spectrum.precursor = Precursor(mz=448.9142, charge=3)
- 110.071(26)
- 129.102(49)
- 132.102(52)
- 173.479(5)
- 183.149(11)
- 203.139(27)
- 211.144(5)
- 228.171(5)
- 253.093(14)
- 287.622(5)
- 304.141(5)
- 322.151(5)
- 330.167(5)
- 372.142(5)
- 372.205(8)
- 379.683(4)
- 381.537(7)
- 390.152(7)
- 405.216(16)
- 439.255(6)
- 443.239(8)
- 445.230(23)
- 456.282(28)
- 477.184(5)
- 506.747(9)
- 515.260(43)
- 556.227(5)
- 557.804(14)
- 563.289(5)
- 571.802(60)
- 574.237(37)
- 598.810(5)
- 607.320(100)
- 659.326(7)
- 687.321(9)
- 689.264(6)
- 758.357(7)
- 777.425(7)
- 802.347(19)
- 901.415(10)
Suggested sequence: KVLDPSHHDIAL
Probability correct: 99%
Competing matches: none close
Modifications: none
Molecular formula: C60H97N17O18
Calculated monoisotopic mass: 1343.7197 Da
Precursor mass error: +0.8 ppm
Matched intensity: 73%
Bond coverage: 6 of 11
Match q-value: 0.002
Peak assignments: imm H 110.071 | y1 132.102 | y2 203.139 | b2-NH3 211.144 | b2 228.171 | internal HD 253.093 | internal PSH-H2O 304.141 | internal PSH 322.151 | internal HHD 390.152 | b4-NH3 439.255 | precursor-NH3^3+ 443.239 | y8^2+ 445.230 | b4 456.282 | internal SHHD 477.184 | b9-NH3^2+ 506.747 | b9^2+ 515.260 | b10-NH3^2+ 563.289 | b10^2+ 571.802 | internal PSHHD 574.237 | b11-NH3^2+ 598.810 | b11^2+ 607.320 | internal PSHHDI 687.321 | b7 777.425

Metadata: The sample under study is from Homo sapiens. Sample conditions: run type: fraction series; strain: SK-N-MC expressing HLA-A*02:01; material: cells; health: Ewing sarcoma; treatment: interferon gamma; dose: 100 IU/mL; time: 24 h; extract: HLA class I peptides (bb7.2 immunoprecipitation); fraction: 8. Digestion protocol: none (no protease). The fragmentation method was HCD, and the measurements were made on Orbitrap Fusion.